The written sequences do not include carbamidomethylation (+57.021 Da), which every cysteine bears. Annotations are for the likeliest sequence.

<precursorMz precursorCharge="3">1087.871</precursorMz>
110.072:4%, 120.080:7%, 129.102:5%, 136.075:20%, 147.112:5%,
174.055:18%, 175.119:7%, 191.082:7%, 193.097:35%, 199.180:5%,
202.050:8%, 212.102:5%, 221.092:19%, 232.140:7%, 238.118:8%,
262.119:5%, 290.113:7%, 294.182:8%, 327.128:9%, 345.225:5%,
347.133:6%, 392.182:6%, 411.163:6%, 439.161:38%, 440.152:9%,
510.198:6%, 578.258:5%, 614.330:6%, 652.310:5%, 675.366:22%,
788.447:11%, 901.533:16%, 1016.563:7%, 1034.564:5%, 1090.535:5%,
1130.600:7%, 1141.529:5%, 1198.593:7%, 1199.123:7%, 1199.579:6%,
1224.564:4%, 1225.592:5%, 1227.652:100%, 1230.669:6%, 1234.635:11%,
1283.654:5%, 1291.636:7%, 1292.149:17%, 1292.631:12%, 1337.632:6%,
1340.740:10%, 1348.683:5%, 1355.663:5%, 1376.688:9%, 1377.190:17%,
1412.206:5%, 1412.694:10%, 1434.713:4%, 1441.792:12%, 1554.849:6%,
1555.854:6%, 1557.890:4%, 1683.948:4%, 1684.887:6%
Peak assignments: y1 +R = 175.12; y2 +G = 232.14; y3 +I = 345.23; y6 +GCI = 675.37; y7 +I = 788.45; y8 +L = 901.53; y9 +D = 1016.56; y10 +N = 1130.60; y11 +P = 1227.65; y11++ = 614.33; y12 +I = 1340.74; y13 +T = 1441.79; y14 +L = 1554.85; y24++ = 1291.64; y26++ +GL = 1376.69; y27++ +A = 1412.21; b2 +GY = 221.09; b3 +W(diox) = 439.16; b4 +A = 510.20; a2 = 193.10; a3 = 411.16; internal PN = 212.10; internal W(diox)A-CO = 262.12; internal W(diox)A = 290.11; internal PND = 327.13; internal W(diox)AG = 347.13; imm. H = 110.07; imm. Y = 136.08; y24++ 13C = 1292.15; y26++ 13C = 1377.19; y14 13C = 1555.85
Rank 1: GYW(diox)AGLDASAQTTSHELTIPNDLIGCIIGR
ID confidence: high
Theoretical neutral mass: 3260.5772 Da; Matched intensity: 67%; Backbone bonds with an ion: 16 of 29; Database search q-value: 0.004

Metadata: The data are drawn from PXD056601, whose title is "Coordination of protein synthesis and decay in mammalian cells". In terms of species, the sample is from Mus musculus. Cleavage enzyme: trypsin. Run on Orbitrap Exploris 480, fragmented with HCD.